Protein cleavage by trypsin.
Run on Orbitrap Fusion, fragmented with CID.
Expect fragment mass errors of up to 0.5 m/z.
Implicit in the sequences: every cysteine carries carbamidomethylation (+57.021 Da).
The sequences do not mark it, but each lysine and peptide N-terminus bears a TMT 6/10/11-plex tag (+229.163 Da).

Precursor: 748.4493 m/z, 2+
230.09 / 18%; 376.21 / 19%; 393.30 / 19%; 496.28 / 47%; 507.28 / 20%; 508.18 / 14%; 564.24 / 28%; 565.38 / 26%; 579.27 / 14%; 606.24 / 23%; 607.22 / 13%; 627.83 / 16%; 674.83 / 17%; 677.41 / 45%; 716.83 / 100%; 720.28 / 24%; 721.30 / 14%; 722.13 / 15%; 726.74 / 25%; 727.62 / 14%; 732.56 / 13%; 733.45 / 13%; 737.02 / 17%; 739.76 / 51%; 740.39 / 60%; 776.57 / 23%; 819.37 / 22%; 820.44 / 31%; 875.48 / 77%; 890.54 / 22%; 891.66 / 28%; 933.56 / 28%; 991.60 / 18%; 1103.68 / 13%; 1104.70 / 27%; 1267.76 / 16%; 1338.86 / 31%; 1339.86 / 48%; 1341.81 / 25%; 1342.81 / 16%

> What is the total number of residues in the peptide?
It contains 9 residues.

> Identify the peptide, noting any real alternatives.
* YNVNVLSTK - 99%

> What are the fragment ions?
* 376.21 = y1
* 393.30 = b1
* 507.28 = b2
* 564.24 = y3
* 606.24 = b3
* 677.41 = y4
* 720.28 = b4
* 721.30 = b4 isotope
* 739.76 = p-H2O 2+
* 740.39 = p-NH3 2+
* 776.57 = y5
* 819.37 = b5
* 890.54 = y6
* 1103.68 = y8

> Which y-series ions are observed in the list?
y1, y3, y4, y5, y6 and y8.

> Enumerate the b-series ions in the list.
b1, b2, b3, b4 and b5.

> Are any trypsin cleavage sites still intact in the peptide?
No missed sites.

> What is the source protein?
Formimidoyltransferase-cyclodeaminase (PAPYR_10839, A0ABQ8U6W1), residues 185 to 193.